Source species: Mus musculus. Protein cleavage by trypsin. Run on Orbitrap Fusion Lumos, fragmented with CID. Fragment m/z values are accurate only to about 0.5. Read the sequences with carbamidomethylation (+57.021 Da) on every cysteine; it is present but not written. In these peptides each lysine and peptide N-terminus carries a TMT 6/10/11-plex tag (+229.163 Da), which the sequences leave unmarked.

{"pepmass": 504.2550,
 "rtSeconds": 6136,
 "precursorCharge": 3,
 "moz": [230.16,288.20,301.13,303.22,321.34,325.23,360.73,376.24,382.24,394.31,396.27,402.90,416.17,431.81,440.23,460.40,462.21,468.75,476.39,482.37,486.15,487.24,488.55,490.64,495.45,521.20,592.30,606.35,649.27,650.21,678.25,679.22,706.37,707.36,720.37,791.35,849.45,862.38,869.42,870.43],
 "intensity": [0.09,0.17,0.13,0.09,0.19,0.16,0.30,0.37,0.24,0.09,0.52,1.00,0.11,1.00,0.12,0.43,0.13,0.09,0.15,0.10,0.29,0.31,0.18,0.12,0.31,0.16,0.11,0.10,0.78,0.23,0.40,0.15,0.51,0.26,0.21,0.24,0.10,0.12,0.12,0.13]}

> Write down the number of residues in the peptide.
Its length is 11 residues.

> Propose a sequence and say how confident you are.
M(+15.99)VSDIAGAW(+31.99)QR (probable, 90%)

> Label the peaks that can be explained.
303.22: y2 | 325.23: y5^2 | 360.73: y6^2 | 396.27: b5^2 | 431.81: b6^2 | 460.40: b7^2 | 521.20: y3 | 592.30: y4 | 649.27: y5 | 650.21: y5 iso1 | 678.25: b4 | 679.22: b4 iso1 | 720.37: y6 | 791.35: b5 | 862.38: b6

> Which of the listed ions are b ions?
b4, b5, b6 and b7.

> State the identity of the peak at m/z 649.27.
The ion observed at m/z 649.27 is y5. It represents the last 5 residues (GAWQR), charge 1+.

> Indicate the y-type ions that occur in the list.
y2, y3, y4, y5 and y6.

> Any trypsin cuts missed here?
It has none.